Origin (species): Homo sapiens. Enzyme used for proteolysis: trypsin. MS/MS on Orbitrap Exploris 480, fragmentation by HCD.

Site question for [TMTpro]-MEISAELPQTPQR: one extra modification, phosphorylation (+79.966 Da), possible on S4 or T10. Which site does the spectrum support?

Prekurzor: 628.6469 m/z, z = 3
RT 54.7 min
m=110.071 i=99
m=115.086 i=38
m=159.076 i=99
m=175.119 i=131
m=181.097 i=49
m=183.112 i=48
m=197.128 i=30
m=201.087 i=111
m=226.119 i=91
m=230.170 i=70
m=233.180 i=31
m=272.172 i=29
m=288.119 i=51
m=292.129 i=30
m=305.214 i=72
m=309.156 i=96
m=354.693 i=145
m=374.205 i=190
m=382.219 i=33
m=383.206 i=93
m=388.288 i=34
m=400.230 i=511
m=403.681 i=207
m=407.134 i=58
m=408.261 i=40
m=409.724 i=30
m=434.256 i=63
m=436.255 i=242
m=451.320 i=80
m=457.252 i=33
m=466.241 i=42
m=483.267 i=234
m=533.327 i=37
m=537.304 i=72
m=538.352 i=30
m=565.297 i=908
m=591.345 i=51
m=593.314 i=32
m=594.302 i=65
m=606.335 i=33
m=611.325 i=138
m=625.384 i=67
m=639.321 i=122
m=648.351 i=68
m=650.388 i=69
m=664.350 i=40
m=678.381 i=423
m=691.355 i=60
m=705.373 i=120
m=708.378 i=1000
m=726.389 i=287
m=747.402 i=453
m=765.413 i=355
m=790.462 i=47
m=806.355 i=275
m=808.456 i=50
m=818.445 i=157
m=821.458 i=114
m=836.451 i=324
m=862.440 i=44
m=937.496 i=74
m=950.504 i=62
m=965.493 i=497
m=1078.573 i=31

Modified at T10: [TMTpro]-MEISAELPQT[Phospho]PQR. Ion evidence (b4 at 765.413, b5 at 836.451 and b6 at 965.493) fits T10, not S4.

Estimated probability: 0.99
Annotated peaks: {"159.076": "int SA", "175.119": "y1", "201.087": "int AE", "226.119": "int PQ", "288.119": "int SAE", "305.214": "tag ion", "354.693": "y6-H3PO4(2+)", "382.219": "y3-H2O", "383.206": "y3-NH3", "400.230": "y3", "403.681": "y6(2+)", "407.134": "int PQT[Phospho]", "408.261": "a1", "436.255": "b1", "483.267": "y4-H3PO4", "537.304": "a2", "565.297": "b2", "611.325": "y5-H3PO4", "650.388": "a3", "678.381": "b3", "708.378": "y6-H3PO4", "747.402": "b4-H2O", "765.413": "b4", "806.355": "y6", "808.456": "a5", "818.445": "b5-H2O", "821.458": "y7-H3PO4", "836.451": "b5", "937.496": "a6", "950.504": "y8-H3PO4", "965.493": "b6", "1078.573": "b7"}